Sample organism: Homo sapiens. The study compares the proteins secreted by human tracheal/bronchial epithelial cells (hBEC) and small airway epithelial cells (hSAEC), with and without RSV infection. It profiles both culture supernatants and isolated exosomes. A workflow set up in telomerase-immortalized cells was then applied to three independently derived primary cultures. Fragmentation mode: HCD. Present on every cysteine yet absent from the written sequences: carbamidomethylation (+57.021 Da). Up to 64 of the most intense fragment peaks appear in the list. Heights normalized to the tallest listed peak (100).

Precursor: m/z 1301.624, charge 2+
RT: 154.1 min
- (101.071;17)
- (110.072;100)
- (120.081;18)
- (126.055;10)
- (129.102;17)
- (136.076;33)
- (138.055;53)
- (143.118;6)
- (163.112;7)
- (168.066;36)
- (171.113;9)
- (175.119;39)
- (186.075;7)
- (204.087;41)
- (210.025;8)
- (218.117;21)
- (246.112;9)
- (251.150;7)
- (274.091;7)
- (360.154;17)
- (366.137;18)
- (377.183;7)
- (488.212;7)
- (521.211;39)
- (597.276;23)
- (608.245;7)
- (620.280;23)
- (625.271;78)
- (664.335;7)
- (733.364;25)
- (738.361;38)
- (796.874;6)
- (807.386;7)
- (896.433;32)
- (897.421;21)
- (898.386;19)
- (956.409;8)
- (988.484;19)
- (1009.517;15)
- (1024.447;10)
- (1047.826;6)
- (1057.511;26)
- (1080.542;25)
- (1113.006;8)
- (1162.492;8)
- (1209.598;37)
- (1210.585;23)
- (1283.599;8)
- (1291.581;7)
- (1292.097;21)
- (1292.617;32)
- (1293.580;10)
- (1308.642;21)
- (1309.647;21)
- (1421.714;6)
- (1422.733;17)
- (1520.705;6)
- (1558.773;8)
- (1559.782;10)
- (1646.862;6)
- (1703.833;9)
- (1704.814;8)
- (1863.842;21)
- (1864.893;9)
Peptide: FVN[Deamidated]QHLCGSHLVEALYLVCGER
Confidence in the match: tentative, 45%
Alternatives: FVNQ[Deamidated]HLCGSHLVEALYLVCGER, speculative, 35%; FVNQHLCGSHLVEALYLVCGER isolated at M+1, speculative, 10%
Marked peaks (top candidate): 110.072 -> immonium H, 175.119 -> y1, 521.211 -> y4, 1209.598 -> y10, 136.076 -> immonium Y, 1292.617 -> p-H2O 2+, 896.433 -> y7, 733.364 -> y6, 1080.542 -> y9, 620.280 -> y5, 1309.647 -> y11 13C, 1308.642 -> y11, 988.484 -> y17 2+, 120.081 -> immonium F, 101.071 -> immonium Q, 1009.517 -> y8